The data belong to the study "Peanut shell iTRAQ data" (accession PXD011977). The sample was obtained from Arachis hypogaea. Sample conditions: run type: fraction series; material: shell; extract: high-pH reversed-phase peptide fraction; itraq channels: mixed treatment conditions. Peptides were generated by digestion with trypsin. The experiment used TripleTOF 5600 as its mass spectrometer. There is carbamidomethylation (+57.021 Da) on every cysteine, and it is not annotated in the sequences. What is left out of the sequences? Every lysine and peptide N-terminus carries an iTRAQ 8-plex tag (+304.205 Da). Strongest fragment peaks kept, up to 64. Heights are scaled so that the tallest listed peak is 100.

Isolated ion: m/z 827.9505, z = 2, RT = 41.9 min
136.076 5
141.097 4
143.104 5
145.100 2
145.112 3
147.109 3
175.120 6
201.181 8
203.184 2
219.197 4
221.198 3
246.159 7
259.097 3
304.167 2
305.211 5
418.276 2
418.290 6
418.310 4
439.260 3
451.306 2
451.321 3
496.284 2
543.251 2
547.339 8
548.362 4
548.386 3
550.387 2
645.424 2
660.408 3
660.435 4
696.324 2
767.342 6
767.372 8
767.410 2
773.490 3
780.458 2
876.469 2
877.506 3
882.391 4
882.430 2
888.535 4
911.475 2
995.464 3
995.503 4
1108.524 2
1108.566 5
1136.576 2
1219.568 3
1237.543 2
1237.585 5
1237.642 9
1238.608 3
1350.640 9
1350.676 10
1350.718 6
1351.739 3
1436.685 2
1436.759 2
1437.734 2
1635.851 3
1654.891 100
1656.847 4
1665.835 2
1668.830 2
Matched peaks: 175.120 y(1) +R; 246.159 y(2) +A; 696.324 y(6); 767.372 y(7) +A; 882.391 y(8) +D; 995.464 y(9) +I; 1108.566 y(10) +L; 1237.585 y(11) +E; 418.290 b(1) +L; 547.339 b(2) +E; 660.435 b(3) +L; 888.535 b(5) +ID; 1654.891 precursor; 136.076 immonium Y; 305.211 tag ion
Sequence: LELIDAYSAEAR
P(correct): 99%
Not ruled out: nothing close
Formula: C66[13C]7H119N18[15N]O24 | Monoisotopic mass: 1653.8881 Da | Precursor mass error: -1.0 ppm | Explained intensity: 52% | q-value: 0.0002